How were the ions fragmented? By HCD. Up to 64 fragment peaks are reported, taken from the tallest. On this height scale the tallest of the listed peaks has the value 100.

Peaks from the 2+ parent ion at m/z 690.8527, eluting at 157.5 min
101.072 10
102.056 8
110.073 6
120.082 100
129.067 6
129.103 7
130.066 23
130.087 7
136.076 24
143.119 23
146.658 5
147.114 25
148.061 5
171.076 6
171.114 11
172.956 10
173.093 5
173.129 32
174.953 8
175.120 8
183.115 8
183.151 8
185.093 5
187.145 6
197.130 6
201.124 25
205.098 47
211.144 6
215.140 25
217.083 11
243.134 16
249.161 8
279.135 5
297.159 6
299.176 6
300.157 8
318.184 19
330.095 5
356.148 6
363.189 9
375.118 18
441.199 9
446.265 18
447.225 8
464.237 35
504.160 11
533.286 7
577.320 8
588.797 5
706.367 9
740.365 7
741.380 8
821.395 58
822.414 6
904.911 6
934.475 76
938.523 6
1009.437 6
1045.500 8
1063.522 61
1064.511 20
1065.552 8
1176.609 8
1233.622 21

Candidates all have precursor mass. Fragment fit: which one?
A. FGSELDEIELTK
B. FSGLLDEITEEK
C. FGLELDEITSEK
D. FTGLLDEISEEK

FGLELDEITSEK, choice C.

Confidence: 0.99
Ion assignments:
- 102.06: Imm-E
- 120.08: Imm-F
- 129.10: y1-H2O
- 130.09: y1-NH3
- 143.12: internal-GL-CO
- 147.11: y1
- 171.11: internal-GL
- 187.15: internal-IT-CO
- 197.13: internal-IT-H2O
- 205.10: b2
- 215.14: internal-IT
- 217.08: internal-SE
- 243.13: internal-LE
- 300.16: internal-GLE
- 318.18: b3
- 363.19: y3
- 447.23: b4
- 464.24: y4
- 577.32: y5
- 706.37: y6
- 821.40: y7
- 934.48: y8
- 1045.50: y9-H2O
- 1063.52: y9
- 1176.61: y10
- 1233.62: y11